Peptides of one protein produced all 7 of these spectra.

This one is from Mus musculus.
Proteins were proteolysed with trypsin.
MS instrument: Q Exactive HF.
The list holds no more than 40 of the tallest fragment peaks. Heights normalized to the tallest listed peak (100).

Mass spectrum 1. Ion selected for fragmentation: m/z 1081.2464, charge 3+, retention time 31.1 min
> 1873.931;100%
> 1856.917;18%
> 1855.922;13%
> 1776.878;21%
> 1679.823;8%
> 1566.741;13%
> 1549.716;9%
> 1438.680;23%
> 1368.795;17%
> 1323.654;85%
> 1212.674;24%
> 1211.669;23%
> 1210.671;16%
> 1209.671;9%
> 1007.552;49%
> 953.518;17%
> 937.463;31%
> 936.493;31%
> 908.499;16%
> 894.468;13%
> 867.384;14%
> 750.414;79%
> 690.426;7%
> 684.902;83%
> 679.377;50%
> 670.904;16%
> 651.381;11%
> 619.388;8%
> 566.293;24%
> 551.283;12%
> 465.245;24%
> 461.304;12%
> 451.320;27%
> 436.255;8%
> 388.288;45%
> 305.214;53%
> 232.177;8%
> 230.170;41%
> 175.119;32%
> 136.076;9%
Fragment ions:
  175.12 y1
  894.47 y7
  1007.55 y8
  1323.65 y12
  1438.68 y13
  1566.74 y14
  1679.82 y15
  1776.88 y16
  1873.93 y17
  937.46 y17^2+
  465.25 b1
  566.29 b2
  679.38 b3
  750.41 b4
  936.49 b5
  1368.80 b6
  684.90 b6^2+
  1549.72 y14-NH3
  1855.92 y17-H2O
  1856.92 y17-NH3
  651.38 a3
  908.50 a5
  436.26 int(PPLQ)
  551.28 int(PPLQD)
  619.39 int(WK(+304.21))
  690.43 int(AWK(+304.21))
  136.08 Y immonium
  305.21 whole tag
What it could be:
1. (+304.21)-C(+57.02)TLAWK(+304.21)PPLQDGGSDITNYIVER (confident, 98%)

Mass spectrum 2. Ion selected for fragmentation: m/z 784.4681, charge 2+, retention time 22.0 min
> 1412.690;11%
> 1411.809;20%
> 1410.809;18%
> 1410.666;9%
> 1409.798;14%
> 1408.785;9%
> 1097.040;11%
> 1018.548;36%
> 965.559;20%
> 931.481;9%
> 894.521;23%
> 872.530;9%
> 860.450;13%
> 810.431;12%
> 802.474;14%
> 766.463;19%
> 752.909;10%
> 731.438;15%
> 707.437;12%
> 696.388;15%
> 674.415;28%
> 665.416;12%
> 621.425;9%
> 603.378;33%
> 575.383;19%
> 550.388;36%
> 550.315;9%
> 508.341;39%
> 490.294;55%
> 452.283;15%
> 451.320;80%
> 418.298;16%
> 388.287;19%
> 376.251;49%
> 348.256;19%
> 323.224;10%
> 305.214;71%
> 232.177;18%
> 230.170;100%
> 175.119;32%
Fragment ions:
  451.32 y1
  550.39 y2
  665.42 y3
  766.46 y4
  894.52 y6
  965.56 y7
  376.25 b1
  490.29 b2
  603.38 b3
  674.42 b4
  731.44 b5
  802.47 b6
  1018.55 b8
  348.26 a1
  575.38 a3
  305.21 whole tag
What it could be:
1. (+304.21)-ANIAGATDVK(+304.21) (confident, 99%)
Likely interfering peptide: (+304.21)-LYDNHLGK(+304.21), charge 2, m/z 784.46; its peaks: y2 508.34, y3 621.43, b3 696.39, b4 810.43, y5 872.53

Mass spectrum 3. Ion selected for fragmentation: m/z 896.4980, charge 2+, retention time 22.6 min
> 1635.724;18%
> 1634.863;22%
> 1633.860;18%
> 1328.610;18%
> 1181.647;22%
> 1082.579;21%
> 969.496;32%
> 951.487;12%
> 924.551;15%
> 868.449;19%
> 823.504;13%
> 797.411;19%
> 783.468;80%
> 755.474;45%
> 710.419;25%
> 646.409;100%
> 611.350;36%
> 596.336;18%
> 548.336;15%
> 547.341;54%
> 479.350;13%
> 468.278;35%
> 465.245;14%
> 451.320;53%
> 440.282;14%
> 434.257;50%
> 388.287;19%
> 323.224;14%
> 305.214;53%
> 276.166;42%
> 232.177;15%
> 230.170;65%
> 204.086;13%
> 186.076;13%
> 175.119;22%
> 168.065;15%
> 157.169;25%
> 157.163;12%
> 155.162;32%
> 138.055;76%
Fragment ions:
  451.32 y1
  611.35 y2
  710.42 y3
  823.50 y4
  924.55 y5
  468.28 b1
  596.34 b2
  797.41 b4
  868.45 b5
  969.50 b6
  1082.58 b7
  1181.65 b8
  951.49 b6-H2O
  440.28 a1
  305.21 whole tag
What it could be:
1. (+304.21)-YQSNATLVC(+57.02)K(+304.21) (confident, 99%)

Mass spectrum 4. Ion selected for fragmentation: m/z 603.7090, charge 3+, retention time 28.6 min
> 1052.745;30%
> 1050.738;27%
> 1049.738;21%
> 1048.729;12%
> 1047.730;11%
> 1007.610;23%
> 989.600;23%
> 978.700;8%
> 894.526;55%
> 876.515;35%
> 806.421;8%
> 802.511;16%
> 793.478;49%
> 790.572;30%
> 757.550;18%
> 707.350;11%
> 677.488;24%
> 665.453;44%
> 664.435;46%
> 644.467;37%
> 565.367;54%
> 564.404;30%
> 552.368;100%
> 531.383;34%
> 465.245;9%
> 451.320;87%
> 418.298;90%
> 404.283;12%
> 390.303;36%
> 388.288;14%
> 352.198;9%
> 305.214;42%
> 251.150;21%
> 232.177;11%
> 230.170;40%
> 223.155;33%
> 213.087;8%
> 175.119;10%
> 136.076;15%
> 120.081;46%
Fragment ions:
  451.32 y1
  552.37 y2
  665.45 y3
  802.51 y4
  418.30 b1
  565.37 b2
  664.44 b3
  793.48 b4
  894.53 b5
  1007.61 b6
  876.52 b5-H2O
  989.60 b6-H2O
  390.30 a1
  223.16 int(LH-CO)
  251.15 int(LH)
  352.20 int(TLH)
  120.08 F immonium
  305.21 whole tag
What it could be:
1. (+304.21)-LFVETLHITK(+304.21) (confident, 99%)

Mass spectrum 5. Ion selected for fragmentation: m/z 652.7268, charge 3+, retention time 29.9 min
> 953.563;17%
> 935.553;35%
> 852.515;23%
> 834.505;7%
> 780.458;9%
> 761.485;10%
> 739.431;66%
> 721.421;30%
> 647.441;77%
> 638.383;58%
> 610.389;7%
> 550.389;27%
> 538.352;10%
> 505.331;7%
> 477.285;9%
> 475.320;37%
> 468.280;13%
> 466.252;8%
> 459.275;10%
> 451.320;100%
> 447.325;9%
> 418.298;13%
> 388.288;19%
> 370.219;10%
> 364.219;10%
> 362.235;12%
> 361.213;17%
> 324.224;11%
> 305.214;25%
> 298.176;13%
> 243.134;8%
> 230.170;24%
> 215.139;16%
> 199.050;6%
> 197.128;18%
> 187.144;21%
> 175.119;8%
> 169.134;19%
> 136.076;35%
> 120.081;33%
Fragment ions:
  451.32 y1
  550.39 y2
  647.44 y3
  324.22 y3^2+
  761.49 y4
  362.24 b1
  475.32 b2
  638.38 b3
  739.43 b4
  852.52 b5
  953.56 b6
  721.42 b4-H2O
  834.51 b5-H2O
  935.55 b6-H2O
  447.33 a2
  610.39 a3
  169.13 int(PV-CO)
  187.14 int(TL-CO)
  197.13 int(PV)
  215.14 int(TL)
  243.13 int(LE)
  136.08 Y immonium
  305.21 whole tag
What it could be:
1. (+304.21)-GIYTLTLENPVK(+304.21) (confident, 99%)

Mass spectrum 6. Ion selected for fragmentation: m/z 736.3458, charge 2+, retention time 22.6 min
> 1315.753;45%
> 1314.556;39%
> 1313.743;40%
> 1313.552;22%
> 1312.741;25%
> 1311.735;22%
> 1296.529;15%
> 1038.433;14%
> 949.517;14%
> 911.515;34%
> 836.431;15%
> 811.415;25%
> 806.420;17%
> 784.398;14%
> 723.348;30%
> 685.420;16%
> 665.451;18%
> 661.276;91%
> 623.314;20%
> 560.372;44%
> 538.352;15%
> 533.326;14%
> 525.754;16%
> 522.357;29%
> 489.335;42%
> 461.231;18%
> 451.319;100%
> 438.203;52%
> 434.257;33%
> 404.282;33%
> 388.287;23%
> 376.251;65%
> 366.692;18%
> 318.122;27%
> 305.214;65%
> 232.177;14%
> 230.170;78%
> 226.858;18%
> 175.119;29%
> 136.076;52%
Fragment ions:
  175.12 y1
  661.28 y4
  1038.43 y7
  434.26 b1
  533.33 b2
  811.42 b4
  318.12 y2-NH3
  136.08 Y immonium
  305.21 whole tag
What it could be:
1. (+304.21)-EVYDYYC(+57.02)R (confident, 98%)

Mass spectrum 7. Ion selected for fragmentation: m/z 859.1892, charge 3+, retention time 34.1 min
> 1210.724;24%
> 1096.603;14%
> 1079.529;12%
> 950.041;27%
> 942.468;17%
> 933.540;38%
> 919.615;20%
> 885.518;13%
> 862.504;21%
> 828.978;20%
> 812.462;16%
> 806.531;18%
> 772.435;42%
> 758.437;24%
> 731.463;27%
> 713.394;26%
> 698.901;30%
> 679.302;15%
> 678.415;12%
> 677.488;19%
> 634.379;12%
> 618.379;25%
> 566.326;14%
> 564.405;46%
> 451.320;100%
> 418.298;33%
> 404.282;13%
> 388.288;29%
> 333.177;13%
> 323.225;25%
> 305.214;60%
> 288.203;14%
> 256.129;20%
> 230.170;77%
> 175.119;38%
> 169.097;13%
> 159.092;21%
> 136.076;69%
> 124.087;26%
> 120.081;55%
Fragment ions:
  451.32 y1
  564.41 y2
  677.49 y3
  806.53 y4
  919.62 y5
  418.30 b1
  634.38 b6^2+
  698.90 b7^2+
  772.44 b8^2+
  828.98 b9^2+
  885.52 b10^2+
  950.04 b11^2+
  120.08 F immonium
  305.21 whole tag
What it could be:
1. (+304.21)-LSSNK(+304.21)EEFILEILK(+304.21) (confident, 99%)

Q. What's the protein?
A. Titin (Ttn, A2ASS6).